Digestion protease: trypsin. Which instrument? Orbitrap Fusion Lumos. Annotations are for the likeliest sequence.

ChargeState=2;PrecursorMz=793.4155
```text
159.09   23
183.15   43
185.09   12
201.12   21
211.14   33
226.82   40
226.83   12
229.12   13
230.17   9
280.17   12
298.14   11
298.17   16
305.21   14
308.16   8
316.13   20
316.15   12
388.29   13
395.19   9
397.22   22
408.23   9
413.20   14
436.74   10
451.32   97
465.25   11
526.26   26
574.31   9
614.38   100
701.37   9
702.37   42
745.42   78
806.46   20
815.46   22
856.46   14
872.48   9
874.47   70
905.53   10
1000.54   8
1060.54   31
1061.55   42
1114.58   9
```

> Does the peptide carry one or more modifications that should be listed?
Yes. To be listed: a TMTpro tag on K10.

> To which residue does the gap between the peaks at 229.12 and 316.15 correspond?
The spacing comes out at 87.03. That corresponds to serine (S), residue mass 87.03.

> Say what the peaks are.
159.09 -> Imm-W, 183.15 -> internal PL-CO, 185.09 -> internal SP, 201.12 -> a2, 211.14 -> internal PL, 229.12 -> b2, 280.17 -> internal LSP-H2O, 298.14 -> b3-H2O, 298.17 -> internal LSP, 305.21 -> intact tag, 316.13 -> internal WE, 316.15 -> b3, 395.19 -> b4-H2O, 397.22 -> internal PLW, 413.20 -> b4, 451.32 -> y1, 526.26 -> internal PLWE, 614.38 -> y2, 745.42 -> y3, 856.46 -> y4-H2O, 874.47 -> y4, 1060.54 -> y5

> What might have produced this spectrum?
DLSPLWEMYK(tmtpro) [near certain, 99%]

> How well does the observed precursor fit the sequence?
Against the calculated m/z of 793.4164, the error is -1.1 ppm.

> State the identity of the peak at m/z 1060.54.
Identity of m/z 1060.54: y5 - the last 5 residues (WEMYK), charge 1+.